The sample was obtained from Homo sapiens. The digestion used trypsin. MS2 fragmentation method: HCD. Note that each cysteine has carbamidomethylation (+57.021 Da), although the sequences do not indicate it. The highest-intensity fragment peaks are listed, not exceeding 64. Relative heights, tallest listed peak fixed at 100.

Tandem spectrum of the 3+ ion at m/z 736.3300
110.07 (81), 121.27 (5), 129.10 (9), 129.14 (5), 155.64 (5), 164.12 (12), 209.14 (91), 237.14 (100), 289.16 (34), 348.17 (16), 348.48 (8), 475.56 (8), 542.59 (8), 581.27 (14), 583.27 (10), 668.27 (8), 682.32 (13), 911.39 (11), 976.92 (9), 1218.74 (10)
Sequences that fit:
1) HVETNQQSEKDNN(+0.98)TYENR (confidence 55%)
2) HVETNQQSEKDN(+0.98)NTYENR (confidence 20%)
Ion assignments under the best match:
110.07 Imm-H
209.14 a2
237.14 b2
289.16 y2
348.17 b3-H2O
581.27 b5
682.32 y5
911.39 y7
976.92 y16-H2O++